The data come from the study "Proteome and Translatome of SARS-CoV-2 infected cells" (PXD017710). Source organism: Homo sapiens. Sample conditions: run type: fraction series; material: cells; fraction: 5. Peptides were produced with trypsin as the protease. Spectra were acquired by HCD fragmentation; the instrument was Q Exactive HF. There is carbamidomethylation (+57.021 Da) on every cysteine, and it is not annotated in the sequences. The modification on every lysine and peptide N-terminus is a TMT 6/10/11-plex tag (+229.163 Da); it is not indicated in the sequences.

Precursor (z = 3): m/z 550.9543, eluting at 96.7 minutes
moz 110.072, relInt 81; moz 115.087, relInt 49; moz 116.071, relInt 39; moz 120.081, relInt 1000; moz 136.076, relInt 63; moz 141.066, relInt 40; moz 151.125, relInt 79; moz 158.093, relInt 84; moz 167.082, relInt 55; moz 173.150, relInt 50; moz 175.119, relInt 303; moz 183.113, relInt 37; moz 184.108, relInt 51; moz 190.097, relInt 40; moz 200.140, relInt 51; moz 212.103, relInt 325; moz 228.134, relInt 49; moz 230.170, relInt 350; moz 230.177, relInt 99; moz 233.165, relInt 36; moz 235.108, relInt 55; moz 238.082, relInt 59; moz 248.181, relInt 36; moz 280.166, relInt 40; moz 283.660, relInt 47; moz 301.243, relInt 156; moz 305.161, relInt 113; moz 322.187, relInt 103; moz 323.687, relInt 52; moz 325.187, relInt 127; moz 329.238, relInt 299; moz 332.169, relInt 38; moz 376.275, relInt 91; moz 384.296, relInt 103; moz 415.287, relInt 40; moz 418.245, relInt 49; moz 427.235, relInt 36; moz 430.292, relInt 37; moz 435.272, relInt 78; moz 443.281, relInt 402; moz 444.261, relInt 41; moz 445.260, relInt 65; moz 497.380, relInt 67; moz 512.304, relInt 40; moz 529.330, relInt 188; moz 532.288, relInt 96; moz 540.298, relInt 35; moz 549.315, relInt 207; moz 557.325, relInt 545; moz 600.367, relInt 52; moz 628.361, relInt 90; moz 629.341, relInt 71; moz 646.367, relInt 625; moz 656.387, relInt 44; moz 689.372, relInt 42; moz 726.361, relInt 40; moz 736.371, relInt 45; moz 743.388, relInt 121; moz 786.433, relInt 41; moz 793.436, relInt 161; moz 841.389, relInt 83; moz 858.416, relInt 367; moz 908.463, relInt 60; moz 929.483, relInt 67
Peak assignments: imm F at 120.081; y1-NH3 at 158.093; y1 at 175.119; internal-PN-CO at 184.108; internal-NL-CO at 200.140; internal-PN at 212.103; internal-NL at 228.134; cleaved tag at 230.170; a1 at 301.243; y2-NH3 at 305.161; y2 at 322.187; y5^2 at 323.687; internal-PNL at 325.187; b1 at 329.238; a2 at 415.287; y3-NH3 at 418.245; y3 at 435.272; b2 at 443.281; a3 at 529.330; y4-NH3 at 532.288; b3-NH3 at 540.298; y4 at 549.315; b3 at 557.325; a4 at 600.367; b4 at 628.361; y5-NH3 at 629.341; y5 at 646.367; b5-NH3 at 726.361; b5 at 743.388; y6 at 793.436; b6-NH3 at 841.389; b6 at 858.416; y7 at 908.463
Peptide call: VNNADDFPNLFR
Posterior probability: 99%
Modifications: only the fixed ones
Calculated monoisotopic mass: 1649.8365 Da
Mass error: +2.8 ppm
Share of listed intensity explained: 79%
Backbone bonds with an ion: 11 of 11
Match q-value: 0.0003
Observed mass: 1649.841 Da
Order not shown by the fragments: none